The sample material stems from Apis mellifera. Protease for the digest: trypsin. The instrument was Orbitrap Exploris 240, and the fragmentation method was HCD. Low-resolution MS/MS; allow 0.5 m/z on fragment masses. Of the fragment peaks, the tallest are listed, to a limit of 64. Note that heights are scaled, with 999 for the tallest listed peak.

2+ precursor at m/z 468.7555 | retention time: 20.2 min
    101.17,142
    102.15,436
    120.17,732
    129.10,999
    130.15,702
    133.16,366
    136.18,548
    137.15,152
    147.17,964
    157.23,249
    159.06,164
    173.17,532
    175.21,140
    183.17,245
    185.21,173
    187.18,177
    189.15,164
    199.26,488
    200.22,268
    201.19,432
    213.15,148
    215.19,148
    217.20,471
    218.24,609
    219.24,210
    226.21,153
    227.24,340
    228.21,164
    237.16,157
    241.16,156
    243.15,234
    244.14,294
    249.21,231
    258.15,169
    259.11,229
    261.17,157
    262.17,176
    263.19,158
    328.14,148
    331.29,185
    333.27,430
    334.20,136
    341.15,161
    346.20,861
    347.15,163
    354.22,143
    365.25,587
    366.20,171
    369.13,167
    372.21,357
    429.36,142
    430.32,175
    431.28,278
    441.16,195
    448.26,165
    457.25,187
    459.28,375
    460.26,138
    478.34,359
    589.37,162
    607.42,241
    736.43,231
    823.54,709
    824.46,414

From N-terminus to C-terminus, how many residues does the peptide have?
Length: 8 residues.

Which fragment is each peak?
mz,ion
120.17,immonium F
129.10,y1-H2O
147.17,y1
173.17,a2
183.17,b2-H2O
201.19,b2
218.24,y2
365.25,y3
366.20,y3 isotope
431.28,a4
441.16,b4-H2O
459.28,b4
460.26,b4 isotope
478.34,y4
589.37,y5-H2O
607.42,y5
736.43,y6
823.54,y7
824.46,y7 isotope

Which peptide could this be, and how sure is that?
  ISEELFAK (confidence 99%)

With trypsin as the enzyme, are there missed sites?
No site was missed.